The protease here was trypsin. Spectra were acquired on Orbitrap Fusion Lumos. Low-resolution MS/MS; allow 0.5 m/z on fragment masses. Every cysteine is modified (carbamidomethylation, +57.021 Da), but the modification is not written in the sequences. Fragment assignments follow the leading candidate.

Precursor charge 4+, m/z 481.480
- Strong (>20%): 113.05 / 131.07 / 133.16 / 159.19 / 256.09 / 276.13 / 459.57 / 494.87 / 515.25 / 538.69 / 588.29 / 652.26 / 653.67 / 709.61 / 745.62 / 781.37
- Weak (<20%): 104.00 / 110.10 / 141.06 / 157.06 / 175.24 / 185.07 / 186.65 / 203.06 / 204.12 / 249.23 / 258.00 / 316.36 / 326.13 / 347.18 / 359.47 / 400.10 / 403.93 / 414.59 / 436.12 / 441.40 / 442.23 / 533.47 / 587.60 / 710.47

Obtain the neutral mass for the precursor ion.
1921.891 Da, obtained as 4 × (m/z − 1.00728).

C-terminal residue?
Arginine, R.

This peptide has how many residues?
The peptide has 18 residues.

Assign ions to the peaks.
175.24: y1; 347.18: y3; 515.25: y5; 652.26: y6; 538.69: y10 2+; 359.47: y10 3+; 588.29: y11 2+; 653.67: y12 2+; 436.12: y12 3+; 745.62: y14 2+; 159.19: b2; 157.06: y1-H2O; 141.06: b2-H2O; 256.09: b3-H2O; 131.07: a2; 459.57: y8 2+ or b9-H2O 2+; 494.87: y9 2+ or b10-H2O 2+; 104.00: M immonium; 110.10: H immonium

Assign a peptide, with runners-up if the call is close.
1. GTDCALMVSAHQHPATAR: firm